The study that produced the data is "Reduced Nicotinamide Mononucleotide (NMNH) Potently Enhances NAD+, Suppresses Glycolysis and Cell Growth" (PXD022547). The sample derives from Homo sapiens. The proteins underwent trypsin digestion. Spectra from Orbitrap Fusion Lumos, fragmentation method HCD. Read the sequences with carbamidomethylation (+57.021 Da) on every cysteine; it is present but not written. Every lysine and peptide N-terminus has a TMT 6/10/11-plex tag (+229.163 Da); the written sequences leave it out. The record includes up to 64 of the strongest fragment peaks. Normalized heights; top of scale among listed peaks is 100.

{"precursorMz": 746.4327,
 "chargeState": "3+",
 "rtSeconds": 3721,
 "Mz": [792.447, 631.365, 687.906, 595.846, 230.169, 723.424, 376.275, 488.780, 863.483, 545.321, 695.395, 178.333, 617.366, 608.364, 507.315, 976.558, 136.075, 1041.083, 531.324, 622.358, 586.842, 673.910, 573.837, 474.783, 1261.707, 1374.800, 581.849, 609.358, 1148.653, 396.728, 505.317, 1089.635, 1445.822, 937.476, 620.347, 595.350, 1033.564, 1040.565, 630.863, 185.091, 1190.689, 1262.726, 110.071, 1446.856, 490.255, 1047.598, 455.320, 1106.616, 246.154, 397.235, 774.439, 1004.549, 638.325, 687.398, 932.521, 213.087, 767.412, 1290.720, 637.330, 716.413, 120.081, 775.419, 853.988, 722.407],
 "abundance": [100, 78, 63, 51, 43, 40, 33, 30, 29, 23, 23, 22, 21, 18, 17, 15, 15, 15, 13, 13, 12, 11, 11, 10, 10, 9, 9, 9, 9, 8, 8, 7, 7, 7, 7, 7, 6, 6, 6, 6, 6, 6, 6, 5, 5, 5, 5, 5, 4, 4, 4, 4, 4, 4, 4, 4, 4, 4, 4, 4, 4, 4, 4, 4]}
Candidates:
#1 MQ(deam)KEITALAPSTMK (80%)
#2 another sequence or form (20%)
Neutral mass: 2236.276 Da
Assigned peaks: 792.447 [y5], 631.365 [b7++], 687.906 [b8++], 595.846 [b6++], 230.169 [whole tag], 723.424 [b9++], 376.275 [y1], 488.780 [b4++], 863.483 [y6], 545.321 [b5++], 695.395 [y4], 608.364 [y3], 507.315 [y2], 976.558 [b4], 622.358 [b7-H2O++], 586.842 [b6-H2O++], 1374.800 [b8], 1148.653 [y9], 396.728 [y5++], 1089.635 [b5], 185.091 [int. PS], 1190.689 [b6], 490.255 [b2], 1047.598 [y8], 774.439 [y5-H2O], 775.419 [y5-NH3]